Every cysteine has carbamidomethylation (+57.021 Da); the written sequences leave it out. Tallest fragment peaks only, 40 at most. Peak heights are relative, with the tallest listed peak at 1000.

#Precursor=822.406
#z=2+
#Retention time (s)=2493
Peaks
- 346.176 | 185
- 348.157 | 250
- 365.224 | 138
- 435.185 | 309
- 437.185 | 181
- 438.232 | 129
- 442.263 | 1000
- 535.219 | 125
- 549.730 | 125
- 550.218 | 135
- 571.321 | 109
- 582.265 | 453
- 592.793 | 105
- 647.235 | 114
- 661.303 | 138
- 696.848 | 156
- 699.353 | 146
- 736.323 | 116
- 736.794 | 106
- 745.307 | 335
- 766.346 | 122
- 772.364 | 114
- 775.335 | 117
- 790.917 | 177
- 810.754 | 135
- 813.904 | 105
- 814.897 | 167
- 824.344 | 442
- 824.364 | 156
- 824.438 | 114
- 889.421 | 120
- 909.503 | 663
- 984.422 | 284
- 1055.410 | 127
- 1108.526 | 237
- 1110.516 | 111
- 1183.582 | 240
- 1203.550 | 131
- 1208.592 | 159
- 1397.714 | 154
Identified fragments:
ion	m/z
y4	442.263
y8	909.503
y10 +NC	1183.582
y12 +TL	1397.714
y12^2	699.353
b3 +M(ox)VT	348.157
prec-NH3^2	813.904
First choice: M(ox)VTLNCPELQPPTK
Confidence: moderate
Close rivals: none in contention
Precursor neutral mass: 1642.797 Da

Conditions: Source species: Homo sapiens. Sample conditions: material: esophagogastric junction tissue. The peptides come from proteins digested with trypsin. Tandem mass spectra were obtained on autoflex.